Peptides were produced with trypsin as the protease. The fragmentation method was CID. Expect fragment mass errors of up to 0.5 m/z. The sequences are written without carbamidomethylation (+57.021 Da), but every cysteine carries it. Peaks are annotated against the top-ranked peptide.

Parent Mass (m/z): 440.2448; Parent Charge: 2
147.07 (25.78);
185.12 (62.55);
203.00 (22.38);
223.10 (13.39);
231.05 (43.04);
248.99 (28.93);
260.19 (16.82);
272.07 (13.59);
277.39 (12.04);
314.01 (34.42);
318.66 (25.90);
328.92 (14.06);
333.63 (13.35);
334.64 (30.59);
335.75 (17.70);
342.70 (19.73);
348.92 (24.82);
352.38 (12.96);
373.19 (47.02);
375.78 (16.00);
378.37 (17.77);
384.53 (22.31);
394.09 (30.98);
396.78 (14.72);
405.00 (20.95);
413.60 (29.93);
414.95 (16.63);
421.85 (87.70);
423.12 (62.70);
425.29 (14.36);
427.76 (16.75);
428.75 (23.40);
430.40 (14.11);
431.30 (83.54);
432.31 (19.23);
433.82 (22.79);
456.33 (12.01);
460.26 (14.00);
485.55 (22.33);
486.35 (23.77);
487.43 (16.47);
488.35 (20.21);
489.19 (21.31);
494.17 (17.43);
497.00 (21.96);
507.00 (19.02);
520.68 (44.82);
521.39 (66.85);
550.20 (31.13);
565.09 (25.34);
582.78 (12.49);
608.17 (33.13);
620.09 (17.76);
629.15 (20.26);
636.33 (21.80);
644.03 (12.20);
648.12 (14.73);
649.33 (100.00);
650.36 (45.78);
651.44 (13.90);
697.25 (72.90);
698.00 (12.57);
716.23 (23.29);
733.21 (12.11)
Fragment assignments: y1 +K (147.07), y2 +I (260.19), y3 +L (373.19), y4 +I (486.35), y5 +Y (649.33), b2 +DD (231.05), b3 +Y (394.09), b4-H2O (489.19), a2 (203.00), precursor-H2O++ (431.30), y5 isotope (650.36)
ID: DDYILIK 0.65 or DDYLLIK 0.30
I/L variants: identical fragment masses.
Observed mass: 878.475 Da